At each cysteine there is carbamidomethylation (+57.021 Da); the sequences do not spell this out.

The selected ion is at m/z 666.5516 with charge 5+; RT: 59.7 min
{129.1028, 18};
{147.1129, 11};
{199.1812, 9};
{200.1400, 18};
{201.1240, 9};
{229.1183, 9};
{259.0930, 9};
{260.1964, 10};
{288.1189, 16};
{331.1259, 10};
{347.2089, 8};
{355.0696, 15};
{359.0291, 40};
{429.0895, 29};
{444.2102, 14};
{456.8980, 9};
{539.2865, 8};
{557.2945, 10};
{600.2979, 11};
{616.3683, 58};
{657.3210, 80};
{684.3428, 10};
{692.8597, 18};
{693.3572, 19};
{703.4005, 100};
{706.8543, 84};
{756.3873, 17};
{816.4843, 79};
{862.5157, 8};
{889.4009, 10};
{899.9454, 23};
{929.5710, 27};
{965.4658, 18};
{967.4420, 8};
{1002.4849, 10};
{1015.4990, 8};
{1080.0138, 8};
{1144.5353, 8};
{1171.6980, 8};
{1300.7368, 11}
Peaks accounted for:
147.1129 y1 +K
260.1964 y2 +I
616.3683 y6
703.4005 y7 +S
816.4843 y8 +L
929.5710 y9 +I
1171.6980 y11 +EL
1300.7368 y12 +E
200.1400 b2 +AK
347.2089 b3 +F
600.2979 b11^2
657.3210 b12^2 +N
706.8543 b13^2 +V
756.3873 b14^2 +V
899.9454 b17^2 +TGE
965.4658 b18^2 +M
129.1028 y1-H2O
201.1240 int(VT)
229.1183 int(VE)
259.0930 int(EE)
288.1189 int(TGE)
331.1259 int(SGAD)
Rank 1: AKFPEHTIM(+15.99)AGNVVTGEMVEELILSGADIIK - 0.99
Modified residues: oxidation on M9
Monoisotopic mass: 3327.7095 Da
Precursor mass error: +3.7 ppm
Explained intensity: 72%
Cleavages seen: 16 of 30
Organism: Homo sapiens
Precursor neutral mass: 3327.722 Da

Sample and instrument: This one is from Homo sapiens. Digestion: trypsin. Fragmentation mode: HCD.